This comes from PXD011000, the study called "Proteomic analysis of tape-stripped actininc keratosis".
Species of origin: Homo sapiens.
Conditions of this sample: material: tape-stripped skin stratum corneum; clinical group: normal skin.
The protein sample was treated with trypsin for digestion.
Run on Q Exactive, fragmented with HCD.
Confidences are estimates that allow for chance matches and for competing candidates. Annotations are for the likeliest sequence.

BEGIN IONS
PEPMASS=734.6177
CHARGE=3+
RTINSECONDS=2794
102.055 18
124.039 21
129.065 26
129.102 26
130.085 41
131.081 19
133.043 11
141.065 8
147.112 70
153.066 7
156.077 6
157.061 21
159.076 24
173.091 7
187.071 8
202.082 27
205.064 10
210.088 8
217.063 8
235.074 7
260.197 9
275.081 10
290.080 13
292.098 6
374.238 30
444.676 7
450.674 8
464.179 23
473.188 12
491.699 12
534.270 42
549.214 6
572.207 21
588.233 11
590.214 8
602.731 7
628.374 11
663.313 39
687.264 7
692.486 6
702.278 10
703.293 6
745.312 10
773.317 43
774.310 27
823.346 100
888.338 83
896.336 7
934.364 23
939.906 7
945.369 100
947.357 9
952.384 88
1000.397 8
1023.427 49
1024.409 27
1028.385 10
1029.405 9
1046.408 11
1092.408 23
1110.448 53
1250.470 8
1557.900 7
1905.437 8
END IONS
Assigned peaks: 147.11 (y1+ +K), 260.20 (y2+ +I), 374.24 (y3+ +N), 534.27 (y4+ +C(cam)), 663.31 (y5+ +E), 823.35 (y6+ +C(cam)), 952.38 (y7+ +E), 1023.43 (y8+ +A), 1110.45 (y9+ +S), 202.08 (b2+ +(cam)-GS), 588.23 (b5+ +DRD), 702.28 (b7+ +GG), 773.32 (b8+ +A), 888.34 (b9+ +D), 444.68 (b9++), 945.37 (b10+ +G), 473.19 (b10++), 1092.41 (b11+ +M(ox)), 590.21 (b12++ +S), 1250.47 (b13+ +A), 1028.39 (b19++), 129.10 (y1-H2O+), 130.09 (y1-NH3+), 934.36 (y7-H2O+), 464.18 (b10-H2O++), 129.07 (GA internal), 131.08 (SA-CO internal), 141.07 (SA-H2O internal), 159.08 (SA internal), 187.07 (AD internal), 205.06 (GM(ox) internal), 217.06 (M(ox)S-H2O internal), 235.07 (M(ox)S internal), 275.08 (C(cam)N internal), 290.08 (EC(cam) internal), 292.10 (GM(ox)S internal), 102.06 (Imm-E), 133.04 (Imm-C(cam))
Putative peptide: (cam)-GSDRDGGADGM(ox)SAEC(cam)EC(cam)NIK - 65%
Observed mass: 2200.831 Da